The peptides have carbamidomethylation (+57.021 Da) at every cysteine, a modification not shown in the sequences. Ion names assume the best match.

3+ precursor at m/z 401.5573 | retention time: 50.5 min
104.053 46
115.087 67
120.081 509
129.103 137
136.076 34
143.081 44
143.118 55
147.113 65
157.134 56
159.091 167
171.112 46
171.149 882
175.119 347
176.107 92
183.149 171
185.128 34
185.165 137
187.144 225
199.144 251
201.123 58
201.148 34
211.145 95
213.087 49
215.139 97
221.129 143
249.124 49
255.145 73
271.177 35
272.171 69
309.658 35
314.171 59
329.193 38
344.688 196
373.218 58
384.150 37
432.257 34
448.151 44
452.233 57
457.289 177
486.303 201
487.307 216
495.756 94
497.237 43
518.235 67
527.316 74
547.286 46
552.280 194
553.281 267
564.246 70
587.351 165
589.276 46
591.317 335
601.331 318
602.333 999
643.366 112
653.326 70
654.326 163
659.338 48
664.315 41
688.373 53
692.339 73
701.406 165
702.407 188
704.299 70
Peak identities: 175.12: y1 +R, 564.25: y4 +EEM, 692.34: y5 +K, 495.76: y9++, 185.17: a2, 104.05: Imm-M
Candidate: VIGGALKEEMR
Chance of being right: 90%
Mods: none; Elemental formula: C51H91N15O16S; Precursor mass error: +1.0 ppm; Matched intensity: 9%; Neutral mass: 1201.650 Da

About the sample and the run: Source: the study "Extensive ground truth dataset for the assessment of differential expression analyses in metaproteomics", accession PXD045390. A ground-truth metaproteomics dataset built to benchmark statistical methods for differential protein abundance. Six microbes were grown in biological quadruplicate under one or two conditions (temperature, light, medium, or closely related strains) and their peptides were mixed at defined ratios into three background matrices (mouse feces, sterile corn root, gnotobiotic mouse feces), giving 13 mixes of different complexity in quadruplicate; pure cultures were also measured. Cleaved with trypsin. How were the spectra acquired? On Orbitrap Exploris 480, using HCD.